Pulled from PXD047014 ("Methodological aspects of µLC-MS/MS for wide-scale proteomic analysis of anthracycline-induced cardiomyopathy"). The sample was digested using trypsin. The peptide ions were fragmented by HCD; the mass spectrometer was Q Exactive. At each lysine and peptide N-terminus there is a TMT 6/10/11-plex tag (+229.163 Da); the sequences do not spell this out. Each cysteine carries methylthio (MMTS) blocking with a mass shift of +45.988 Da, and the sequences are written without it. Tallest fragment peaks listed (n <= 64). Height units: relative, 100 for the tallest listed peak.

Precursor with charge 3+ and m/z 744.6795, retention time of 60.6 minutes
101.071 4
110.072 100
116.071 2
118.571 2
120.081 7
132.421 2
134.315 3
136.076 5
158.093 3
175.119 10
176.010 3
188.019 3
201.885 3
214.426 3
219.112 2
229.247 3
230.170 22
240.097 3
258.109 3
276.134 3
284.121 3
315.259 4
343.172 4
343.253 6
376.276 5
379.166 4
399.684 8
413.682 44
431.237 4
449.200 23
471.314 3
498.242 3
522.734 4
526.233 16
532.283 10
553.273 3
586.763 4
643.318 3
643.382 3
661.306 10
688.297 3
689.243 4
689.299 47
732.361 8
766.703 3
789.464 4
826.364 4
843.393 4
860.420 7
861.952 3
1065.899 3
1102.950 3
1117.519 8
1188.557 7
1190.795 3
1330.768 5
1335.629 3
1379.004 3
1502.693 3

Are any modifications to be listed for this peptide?
Negative.

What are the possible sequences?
{"CFYHAFAGAEQAETAANR": "secure"}

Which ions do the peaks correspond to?
immonium Q = 101.071 | immonium H = 110.072 | immonium F = 120.081 | immonium Y = 136.076 | y1-NH3 = 158.093 | y1 = 175.119 | internal AF = 219.112 | cleaved tag = 230.170 | internal EQ-H2O = 240.097 | internal EQ = 258.109 | internal FAG = 276.134 | y3-NH3 = 343.172 | b1 = 379.166 | b4(2+) = 413.682 | y4 = 431.237 | b5(2+) = 449.200 | a2 = 498.242 | b6(2+) = 522.734 | b2 = 526.233 | y5 = 532.283 | b8(2+) = 586.763 | y6-H2O = 643.318 | a3 = 661.306 | b3 = 689.299 | y7 = 732.361 | y8-NH3 = 843.393 | y8 = 860.420 | y11 = 1117.519 | y12 = 1188.557 | y13 = 1335.629

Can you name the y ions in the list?
y1, y4, y5, y7, y8, y11, y12 and y13.

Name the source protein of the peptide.
F-actin cross-linking protein (ACTN3, G1U4H8), residues 258 to 275 (not unique: other genes encoding it, 2).

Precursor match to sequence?
The calculated value is m/z 744.6770, and the resulting error is +3.4 ppm.

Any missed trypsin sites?
There are none.